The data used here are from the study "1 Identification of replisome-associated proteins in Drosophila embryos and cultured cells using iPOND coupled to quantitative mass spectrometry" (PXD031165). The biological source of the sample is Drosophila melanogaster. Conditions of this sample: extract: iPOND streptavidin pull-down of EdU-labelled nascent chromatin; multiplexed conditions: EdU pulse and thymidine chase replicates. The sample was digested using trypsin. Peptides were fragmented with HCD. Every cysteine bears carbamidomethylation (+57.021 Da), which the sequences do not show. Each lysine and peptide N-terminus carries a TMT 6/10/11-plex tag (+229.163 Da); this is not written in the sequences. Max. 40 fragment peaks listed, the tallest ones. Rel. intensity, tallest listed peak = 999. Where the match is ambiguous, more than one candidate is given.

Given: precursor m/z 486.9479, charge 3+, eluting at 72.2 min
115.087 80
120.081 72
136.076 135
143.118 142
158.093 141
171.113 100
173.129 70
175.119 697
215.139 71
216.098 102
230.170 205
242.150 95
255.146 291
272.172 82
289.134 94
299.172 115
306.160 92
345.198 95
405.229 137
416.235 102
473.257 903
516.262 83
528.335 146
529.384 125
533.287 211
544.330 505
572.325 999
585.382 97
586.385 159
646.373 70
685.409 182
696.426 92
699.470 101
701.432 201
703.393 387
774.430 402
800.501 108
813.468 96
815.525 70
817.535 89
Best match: DAGVIAGLQVMR
Confidence: confident
PTMs: only the fixed ones
Theoretical neutral mass: 1457.8227 Da
Explained intensity: 74%
Cleavages seen: 11 of 11
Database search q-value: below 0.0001
Organism: Drosophila melanogaster
Precursor neutral mass: 1457.822 Da
Stretches of unproven order: none
Fragment annotation: 175.119 y1, 306.160 y2, 405.229 y3, 533.287 y4, 646.373 y5, 703.393 y6, 774.430 y7, 345.198 b1, 416.235 b2, 473.257 b3, 572.325 b4, 685.409 b5, 813.468 b7, 158.093 y1-NH3, 289.134 y2-NH3, 516.262 y4-NH3, 544.330 a4, 143.118 int. GL-CO, 171.113 int. GL, 242.150 int. LQ, 299.172 int. GLQ, 230.170 whole tag